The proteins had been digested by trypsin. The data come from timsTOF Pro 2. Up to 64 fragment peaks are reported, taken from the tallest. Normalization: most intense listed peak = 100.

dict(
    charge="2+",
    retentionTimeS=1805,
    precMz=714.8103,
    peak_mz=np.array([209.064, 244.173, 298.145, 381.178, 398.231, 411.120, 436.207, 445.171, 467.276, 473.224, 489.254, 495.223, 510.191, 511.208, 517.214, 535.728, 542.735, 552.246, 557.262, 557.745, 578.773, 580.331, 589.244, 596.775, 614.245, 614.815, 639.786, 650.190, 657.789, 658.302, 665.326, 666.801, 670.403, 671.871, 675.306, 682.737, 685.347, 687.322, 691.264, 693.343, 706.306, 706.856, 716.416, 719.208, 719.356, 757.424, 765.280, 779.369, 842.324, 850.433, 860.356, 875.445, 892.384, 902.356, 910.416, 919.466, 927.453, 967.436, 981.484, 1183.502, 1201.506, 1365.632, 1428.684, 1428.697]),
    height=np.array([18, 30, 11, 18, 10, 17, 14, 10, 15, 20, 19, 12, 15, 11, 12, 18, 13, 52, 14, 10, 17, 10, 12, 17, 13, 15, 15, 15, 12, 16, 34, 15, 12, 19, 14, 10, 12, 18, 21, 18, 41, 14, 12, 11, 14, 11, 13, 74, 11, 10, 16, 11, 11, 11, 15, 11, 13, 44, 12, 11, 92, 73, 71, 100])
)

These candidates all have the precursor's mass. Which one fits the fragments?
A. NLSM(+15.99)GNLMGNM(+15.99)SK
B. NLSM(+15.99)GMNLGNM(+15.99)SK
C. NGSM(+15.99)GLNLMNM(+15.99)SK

Option B. b and y ions with a match: 8 for A, 10 for B and 3 for C.

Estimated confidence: fairly high, 90%
Peak assignments: y11 at 1201.51, y7 at 779.37, y5 at 552.25, y9 at 967.44, parent-NH3^2 at 706.31, y6 at 665.33, y3 at 381.18, b8-NH3 at 860.36, y8 at 910.42, y12^2 at 657.79, y4 at 495.22, b3-NH3 at 298.15, y11-H2O at 1183.50, y8-H2O at 892.38, b4-NH3 at 445.17, y10^2 at 557.75